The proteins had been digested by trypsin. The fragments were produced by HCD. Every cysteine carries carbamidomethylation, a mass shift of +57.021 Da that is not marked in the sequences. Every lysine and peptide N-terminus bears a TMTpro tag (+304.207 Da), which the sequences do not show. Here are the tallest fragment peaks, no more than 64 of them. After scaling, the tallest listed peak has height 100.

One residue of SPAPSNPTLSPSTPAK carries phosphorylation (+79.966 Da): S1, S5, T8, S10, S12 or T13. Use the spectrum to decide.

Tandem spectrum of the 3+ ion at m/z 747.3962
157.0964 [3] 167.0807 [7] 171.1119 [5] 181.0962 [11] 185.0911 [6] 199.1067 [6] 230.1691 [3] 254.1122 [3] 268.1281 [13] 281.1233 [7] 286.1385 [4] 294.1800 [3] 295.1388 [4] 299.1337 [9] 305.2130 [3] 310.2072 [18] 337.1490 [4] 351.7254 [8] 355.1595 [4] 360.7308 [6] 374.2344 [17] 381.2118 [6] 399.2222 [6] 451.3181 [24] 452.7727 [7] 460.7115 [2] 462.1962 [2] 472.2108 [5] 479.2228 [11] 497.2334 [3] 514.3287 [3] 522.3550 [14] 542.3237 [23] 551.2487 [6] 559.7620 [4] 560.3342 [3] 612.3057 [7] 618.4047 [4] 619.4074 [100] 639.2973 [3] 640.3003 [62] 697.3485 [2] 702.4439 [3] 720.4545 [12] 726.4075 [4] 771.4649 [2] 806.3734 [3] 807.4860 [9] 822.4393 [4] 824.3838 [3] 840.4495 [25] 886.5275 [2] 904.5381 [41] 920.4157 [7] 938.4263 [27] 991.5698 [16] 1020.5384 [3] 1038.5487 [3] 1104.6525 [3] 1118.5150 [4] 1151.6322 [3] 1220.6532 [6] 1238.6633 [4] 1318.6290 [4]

S1 is the modified position, so the peptide reads S(ph)PAPSNPTLSPSTPAK. S1, not S5, is consistent with b1 at 472.2108 and b3 at 640.3003. S1, not T8, is consistent with b1 at 472.2108, b3 at 640.3003 and b6 at 938.4263. For b3 at 640.3003, b6 at 938.4263 and y7 at 991.5698, S1 gives a match and placement on S10 gives none.

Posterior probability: 99%
Peak identities: 157.0964: int(PS-CO), 167.0807: int(PS-H2O), 171.1119: int(PT-CO), 181.0962: int(PT-H2O), 185.0911: int(PS), 199.1067: int(PT), 268.1281: int(PST-H2O), 281.1233: int(PSN-H2O), 286.1385: int(PST), 299.1337: int(PSN), 305.2130: cleaved tag, 310.2072: y3^2+, 351.7254: y4-H2O^2+, 360.7308: y4^2+, 399.2222: int(PTLS), 451.3181: y1, 452.7727: y6^2+, 472.2108: b1, 497.2334: int(PSNPT), 522.3550: y2, 542.3237: b3-H3PO4, 551.2487: b2-H2O, 612.3057: a3, 619.4074: y3, 640.3003: b3, 702.4439: y4-H2O, 720.4545: y4, 726.4075: b5-H3PO4, 806.3734: b5-H2O, 807.4860: y5, 824.3838: b5, 840.4495: b6-H3PO4, 886.5275: y6-H2O, 904.5381: y6, 920.4157: b6-H2O, 938.4263: b6, 991.5698: y7, 1038.5487: b8-H3PO4, 1104.6525: y8, 1118.5150: b8-H2O, 1151.6322: b9-H3PO4, 1238.6633: b10-H3PO4, 1318.6290: b10-H2O